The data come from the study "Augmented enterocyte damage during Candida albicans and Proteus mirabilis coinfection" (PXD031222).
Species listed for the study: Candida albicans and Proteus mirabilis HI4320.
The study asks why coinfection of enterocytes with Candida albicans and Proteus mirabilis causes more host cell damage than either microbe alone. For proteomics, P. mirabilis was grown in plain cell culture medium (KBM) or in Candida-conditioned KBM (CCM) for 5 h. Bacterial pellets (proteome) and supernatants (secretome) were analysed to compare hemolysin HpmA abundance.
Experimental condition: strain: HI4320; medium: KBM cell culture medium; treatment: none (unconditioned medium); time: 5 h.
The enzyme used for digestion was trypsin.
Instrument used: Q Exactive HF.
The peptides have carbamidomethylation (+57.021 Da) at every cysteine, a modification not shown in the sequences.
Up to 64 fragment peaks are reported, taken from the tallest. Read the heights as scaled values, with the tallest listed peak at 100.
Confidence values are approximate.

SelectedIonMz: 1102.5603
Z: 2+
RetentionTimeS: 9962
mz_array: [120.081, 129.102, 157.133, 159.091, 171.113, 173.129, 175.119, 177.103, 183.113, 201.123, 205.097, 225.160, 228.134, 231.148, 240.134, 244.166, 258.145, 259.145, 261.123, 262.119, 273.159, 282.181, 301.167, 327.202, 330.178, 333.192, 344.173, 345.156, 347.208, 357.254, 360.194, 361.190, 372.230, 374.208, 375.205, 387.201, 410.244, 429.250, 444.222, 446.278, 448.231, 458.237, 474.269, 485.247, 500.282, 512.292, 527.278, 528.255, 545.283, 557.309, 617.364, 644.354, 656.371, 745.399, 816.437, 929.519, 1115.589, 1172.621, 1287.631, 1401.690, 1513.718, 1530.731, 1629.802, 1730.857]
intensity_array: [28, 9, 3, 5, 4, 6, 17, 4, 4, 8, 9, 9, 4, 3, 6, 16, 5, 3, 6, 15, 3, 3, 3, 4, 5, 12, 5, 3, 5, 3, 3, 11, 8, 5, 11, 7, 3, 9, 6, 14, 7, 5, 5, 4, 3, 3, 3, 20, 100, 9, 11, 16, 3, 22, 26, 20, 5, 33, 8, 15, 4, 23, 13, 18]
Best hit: LGFGVTVENDGWLATVPSWR (prob. 99%)
Modifications: none
Elemental formula: C102H150N26O29
Monoisotopic mass: 2203.1062 Da
Precursor mass error: -0.1 ppm
Share of listed intensity explained: 75%
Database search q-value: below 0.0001
Protein: Phenylalanine--tRNA ligase beta subunit (pheT, B4ETL1)
Precursor neutral mass: 2203.106 Da
Stretches of unproven order: L1-G2, F3-G4, N9-D10, G11-W12, S18-W19
Annotated peaks:
- y1, 175.119
- y3, 448.231
- y4, 545.283
- y5, 644.354
- y6, 745.399
- y7, 816.437
- y8, 929.519
- y10, 1172.621
- y12, 1401.690
- y13, 1530.731
- y14, 1629.802
- y15, 1730.857
- b2, 171.113
- b4, 375.205
- b5, 474.269
- y2-NH3, 344.173
- y4-H2O, 527.278
- y4-NH3, 528.255
- y13-NH3, 1513.718
- b6-H2O, 557.309
- b7-H2O, 656.371
- a4, 347.208
- a5, 446.278
- int VT-CO, 173.129
- int GF-CO, 177.103
- int VT-H2O, 183.113
- int VT, 201.123
- int GF, 205.097
- int GVT-H2O, 240.134
- int GVT, 258.145
- int GFG, 262.119
- int GFGV, 361.190
- immonium F, 120.081
- immonium W, 159.091